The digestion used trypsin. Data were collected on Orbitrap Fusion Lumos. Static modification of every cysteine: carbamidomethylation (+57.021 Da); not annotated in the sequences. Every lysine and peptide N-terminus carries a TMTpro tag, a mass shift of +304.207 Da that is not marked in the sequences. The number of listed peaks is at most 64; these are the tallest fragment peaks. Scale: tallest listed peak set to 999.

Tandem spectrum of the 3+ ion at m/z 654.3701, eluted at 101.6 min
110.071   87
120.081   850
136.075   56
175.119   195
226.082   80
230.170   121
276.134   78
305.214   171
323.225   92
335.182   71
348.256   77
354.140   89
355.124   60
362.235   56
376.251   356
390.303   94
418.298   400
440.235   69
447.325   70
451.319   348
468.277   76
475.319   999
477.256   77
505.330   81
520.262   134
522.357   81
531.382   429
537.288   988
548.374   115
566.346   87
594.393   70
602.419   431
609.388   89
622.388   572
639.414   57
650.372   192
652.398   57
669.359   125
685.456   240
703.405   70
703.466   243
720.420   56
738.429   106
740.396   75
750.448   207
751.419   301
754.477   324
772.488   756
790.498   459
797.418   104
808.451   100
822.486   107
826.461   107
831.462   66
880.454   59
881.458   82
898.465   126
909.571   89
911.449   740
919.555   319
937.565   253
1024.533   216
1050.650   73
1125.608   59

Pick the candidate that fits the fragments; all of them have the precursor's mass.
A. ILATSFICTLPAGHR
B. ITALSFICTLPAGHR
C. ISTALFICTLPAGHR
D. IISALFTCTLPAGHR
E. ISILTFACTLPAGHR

Choice A (ILATSFICTLPAGHR). The matched b and y ions number 14 for A, 12 for B, 12 for C, 9 for D and 9 for E.

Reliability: firm, 99%
Ions assigned:
H immonium: 110.07
F immonium: 120.08
y1: 175.12
intact tag: 305.21
a1: 390.30
b1: 418.30
y4: 440.24
y5-17: 520.26
b2: 531.38
y5: 537.29
b3: 602.42
y6: 650.37
b4-18: 685.46
b4: 703.47
y7: 751.42
b5-18: 772.49
b5: 790.50
a6: 909.57
y8: 911.45
b6-18: 919.56
b6: 937.57
y9: 1024.53
b7: 1050.65